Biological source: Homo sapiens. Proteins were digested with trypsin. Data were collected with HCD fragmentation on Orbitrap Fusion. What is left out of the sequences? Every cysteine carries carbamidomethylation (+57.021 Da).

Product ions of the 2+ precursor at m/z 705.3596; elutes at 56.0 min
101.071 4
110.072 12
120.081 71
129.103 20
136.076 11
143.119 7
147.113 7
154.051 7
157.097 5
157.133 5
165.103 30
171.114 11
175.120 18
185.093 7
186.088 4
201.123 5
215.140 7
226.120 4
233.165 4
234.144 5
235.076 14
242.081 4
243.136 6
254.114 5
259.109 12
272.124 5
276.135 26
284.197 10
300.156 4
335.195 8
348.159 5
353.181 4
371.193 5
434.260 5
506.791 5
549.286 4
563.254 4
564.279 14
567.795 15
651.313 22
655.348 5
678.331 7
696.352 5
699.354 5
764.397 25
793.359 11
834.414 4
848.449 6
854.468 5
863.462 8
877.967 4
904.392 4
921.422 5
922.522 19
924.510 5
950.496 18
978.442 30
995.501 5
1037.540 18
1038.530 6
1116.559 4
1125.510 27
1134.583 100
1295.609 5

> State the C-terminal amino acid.
Arginine [R].

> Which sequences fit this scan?
1. FQPSSVLSPYER - 99%

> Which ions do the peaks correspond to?
175.120  y(1)
564.279  y(4)
651.313  y(5)
764.397  y(6)
863.462  y(7)
950.496  y(8)
1037.540  y(9)
1134.583  y(10)
567.795  y(10)(2+)
276.135  b(2)
259.109  b(2)-NH3
696.352  p-H2O(2+)
157.097  internal-PS-CO
185.093  internal-PS
201.123  internal-LS
226.120  internal-QP
254.114  internal-PSS-H2O
272.124  internal-PSS
348.159  internal-SPY
371.193  internal-PSSV
101.071  imm. Q
120.081  imm. F
136.076  imm. Y
Likely co-fragmented peptide: IGIFGQDEDVTSK [z=2] - y(1) 147.113, b(2) 171.114, y(2) 234.144, b(3) 284.197, y(3) 335.195, y(4) 434.260, y(6) 678.331, y(7) 793.359, y(8) 921.422, y(9) 978.442, y(10) 1125.510, y(12) 1295.609